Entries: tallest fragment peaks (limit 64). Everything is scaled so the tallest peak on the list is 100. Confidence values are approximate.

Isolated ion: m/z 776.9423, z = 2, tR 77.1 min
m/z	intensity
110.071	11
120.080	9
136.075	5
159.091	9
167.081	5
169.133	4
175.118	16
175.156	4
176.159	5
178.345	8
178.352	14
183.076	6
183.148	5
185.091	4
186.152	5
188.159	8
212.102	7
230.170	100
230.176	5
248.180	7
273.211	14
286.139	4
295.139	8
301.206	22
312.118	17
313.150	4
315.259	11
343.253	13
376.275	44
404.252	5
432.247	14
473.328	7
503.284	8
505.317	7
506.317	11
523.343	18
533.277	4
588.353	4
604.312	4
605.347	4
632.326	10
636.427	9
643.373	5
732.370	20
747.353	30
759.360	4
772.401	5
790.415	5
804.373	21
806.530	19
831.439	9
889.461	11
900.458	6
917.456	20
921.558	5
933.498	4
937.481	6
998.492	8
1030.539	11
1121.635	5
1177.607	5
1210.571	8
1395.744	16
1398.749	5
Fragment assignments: F immonium 120.080, intact tag 230.170, a1 273.211, internal DGL 286.139, b1 301.206, y1 376.275, a2 404.252, b2 432.247, b3 503.284, y2-17 506.317, y2 523.343, b4 632.326, y3 636.427, b5 747.353, b6 804.373, y5 806.530, a7 889.461, b7 917.456, y6 921.558, b8 1030.539, y8 1121.635, b9 1177.607
Rank 1: [+229.1629]-AMAEDGLLFK[+229.1629]
ID confidence: 99%
Mods: a TMT 6/10/11-plex tag on the N-terminus and a TMT 6/10/11-plex tag on K10; Molecular formula: C65[13C]8H119N13[15N]2O19S; Backbone bonds with an ion: 9 of 9; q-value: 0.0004; Neutral mass: 1551.870 Da; Termini: one end was not made by the enzyme; Order not shown by the fragments: none

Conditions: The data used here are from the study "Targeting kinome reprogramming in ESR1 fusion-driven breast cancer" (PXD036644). Organisms in this study: Homo sapiens and Mus musculus. Sample conditions: material: patient-derived xenograft tumor; clinical group: ER-positive breast cancer; fraction: 05. The peptides come from proteins digested with trypsin. Mass spectrometer: LTQ Orbitrap. Fragmentation method: HCD.